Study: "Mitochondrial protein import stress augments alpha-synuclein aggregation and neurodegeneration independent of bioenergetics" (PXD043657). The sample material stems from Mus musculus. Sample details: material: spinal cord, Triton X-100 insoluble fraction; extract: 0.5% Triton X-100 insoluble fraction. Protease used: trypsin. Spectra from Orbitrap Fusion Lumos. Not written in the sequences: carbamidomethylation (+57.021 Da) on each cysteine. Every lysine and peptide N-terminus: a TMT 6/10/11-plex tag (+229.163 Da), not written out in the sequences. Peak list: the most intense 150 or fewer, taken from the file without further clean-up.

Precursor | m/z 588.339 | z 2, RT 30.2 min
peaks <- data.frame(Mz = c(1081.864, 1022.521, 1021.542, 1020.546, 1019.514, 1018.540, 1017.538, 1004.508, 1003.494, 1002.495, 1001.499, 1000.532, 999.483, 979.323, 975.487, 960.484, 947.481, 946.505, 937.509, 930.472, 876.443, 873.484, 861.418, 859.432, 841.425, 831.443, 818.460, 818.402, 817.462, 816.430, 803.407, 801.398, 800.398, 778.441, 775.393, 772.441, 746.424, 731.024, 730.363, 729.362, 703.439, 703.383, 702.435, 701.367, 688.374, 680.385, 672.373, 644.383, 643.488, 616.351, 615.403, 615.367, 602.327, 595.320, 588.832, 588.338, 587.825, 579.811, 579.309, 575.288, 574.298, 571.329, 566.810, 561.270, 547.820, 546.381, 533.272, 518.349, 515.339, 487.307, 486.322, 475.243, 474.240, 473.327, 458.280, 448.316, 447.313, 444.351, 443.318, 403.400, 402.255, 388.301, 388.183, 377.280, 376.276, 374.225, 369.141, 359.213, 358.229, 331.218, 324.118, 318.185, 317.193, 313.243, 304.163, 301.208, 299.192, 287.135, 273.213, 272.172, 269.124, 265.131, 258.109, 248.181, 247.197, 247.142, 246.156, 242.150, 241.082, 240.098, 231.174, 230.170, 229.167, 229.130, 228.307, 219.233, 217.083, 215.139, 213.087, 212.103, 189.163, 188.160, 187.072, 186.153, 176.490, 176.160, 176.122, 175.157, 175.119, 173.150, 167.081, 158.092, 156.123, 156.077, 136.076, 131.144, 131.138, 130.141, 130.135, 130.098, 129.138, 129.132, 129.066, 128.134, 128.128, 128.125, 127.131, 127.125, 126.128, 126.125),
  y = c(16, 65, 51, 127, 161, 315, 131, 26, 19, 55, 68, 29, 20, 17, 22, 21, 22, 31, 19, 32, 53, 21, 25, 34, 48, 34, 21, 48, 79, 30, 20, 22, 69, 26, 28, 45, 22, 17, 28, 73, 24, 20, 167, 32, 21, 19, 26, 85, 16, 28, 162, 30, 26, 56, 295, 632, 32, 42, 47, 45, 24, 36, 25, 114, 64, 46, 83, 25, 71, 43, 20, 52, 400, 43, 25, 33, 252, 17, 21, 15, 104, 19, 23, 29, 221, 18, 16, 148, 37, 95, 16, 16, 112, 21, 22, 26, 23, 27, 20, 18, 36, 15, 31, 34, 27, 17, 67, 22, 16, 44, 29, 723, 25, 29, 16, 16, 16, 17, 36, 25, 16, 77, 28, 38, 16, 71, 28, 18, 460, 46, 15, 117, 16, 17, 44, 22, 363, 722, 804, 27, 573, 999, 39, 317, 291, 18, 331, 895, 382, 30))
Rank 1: EDSPAAK [confident]
Mods: only the fixed ones; Elemental formula: C45[13C]8H88N10[15N]2O17; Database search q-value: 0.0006; Precursor neutral mass: 1174.663 Da; Order taken from the database: none
Fragment matches:
129.132 → reporter
127.125 → reporter
130.135 → reporter
230.170 → tag ion
130.141 → reporter
588.338 → precursor^2
129.138 → reporter
474.240 → b2
126.128 → reporter
131.138 → reporter
127.131 → reporter
128.134 → reporter
128.128 → reporter
447.313 → y2
376.276 → y1
702.435 → y5
615.403 → y4
359.213 → b1
561.270 → b3
331.218 → a1
533.272 → a3
817.462 → y6
729.362 → b5
800.398 → b6
475.243 → b2 13C
448.316 → y2 13C
701.367 → a5
126.125 → reporter
231.174 → tag ion 13C
377.280 → y1 13C
730.363 → b5 13C
518.349 → y3
703.439 → y5 13C
801.398 → b6 13C
131.144 → reporter
818.460 → y6 13C
128.125 → reporter
Likely interfering peptide: ATLEQTER [z=2] - y1 175.119, y2 304.163, b2 402.255, b3 515.339, b4 644.383, b5 772.441, y6 775.393, b6 873.484, y7 876.443